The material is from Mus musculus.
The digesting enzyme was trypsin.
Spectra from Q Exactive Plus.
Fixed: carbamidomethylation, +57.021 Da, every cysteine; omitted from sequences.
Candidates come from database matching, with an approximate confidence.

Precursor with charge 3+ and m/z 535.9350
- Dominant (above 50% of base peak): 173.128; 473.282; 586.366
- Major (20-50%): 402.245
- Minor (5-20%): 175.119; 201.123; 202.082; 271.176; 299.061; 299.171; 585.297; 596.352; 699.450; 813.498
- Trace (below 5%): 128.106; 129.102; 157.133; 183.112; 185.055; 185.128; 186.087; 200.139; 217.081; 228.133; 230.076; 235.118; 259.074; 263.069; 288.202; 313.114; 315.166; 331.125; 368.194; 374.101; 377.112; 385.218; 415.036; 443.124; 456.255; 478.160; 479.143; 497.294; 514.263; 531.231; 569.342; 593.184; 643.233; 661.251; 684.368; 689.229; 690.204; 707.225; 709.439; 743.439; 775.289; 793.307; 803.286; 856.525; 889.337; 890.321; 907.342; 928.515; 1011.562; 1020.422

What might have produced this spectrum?
SLNSEM[+15.9949]DNILANLR, probability 99%

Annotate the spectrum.
157.133 [internal LA-CO] | 173.128 [a2] | 175.119 [y1] | 183.112 [b2-H2O] | 185.128 [internal LA] | 186.087 [internal AN] | 200.139 [internal LN-CO] | 201.123 [b2] | 202.082 [internal NS] | 217.081 [internal SE] | 228.133 [internal LN] | 230.076 [internal DN] | 263.069 [internal M[+15.9949]D] | 271.176 [y2-NH3] | 288.202 [y2] | 299.171 [internal LAN] | 313.114 [internal NSE-H2O] | 315.166 [b3] | 331.125 [internal NSE] | 377.112 [internal M[+15.9949]DN] | 385.218 [y3-NH3] | 402.245 [y3] | 456.255 [y4-NH3] | 473.282 [y4] | 478.160 [internal NSEM[+15.9949]] | 479.143 [internal SEM[+15.9949]D] | 569.342 [y5-NH3] | 586.366 [y5] | 661.251 [b6-NH3] | 699.450 [y6] | 775.289 [b7-H2O] | 793.307 [b7] | 813.498 [y7] | 889.337 [b8-H2O] | 890.321 [b8-NH3] | 907.342 [b8] | 928.515 [y8] | 1011.562 [y9-CH4SO] | 1020.422 [b9]

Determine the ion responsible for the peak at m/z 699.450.
Peak m/z 699.450 -> y6: the last 6 residues (ILANLR), charge 1+.

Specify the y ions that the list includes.
y1, y2, y3, y4, y5, y6, y7 and y8.

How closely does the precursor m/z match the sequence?
The calculated m/z equals 535.9349; accordingly, the error equals +0.2 ppm.

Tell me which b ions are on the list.
b2, b3, b7, b8 and b9.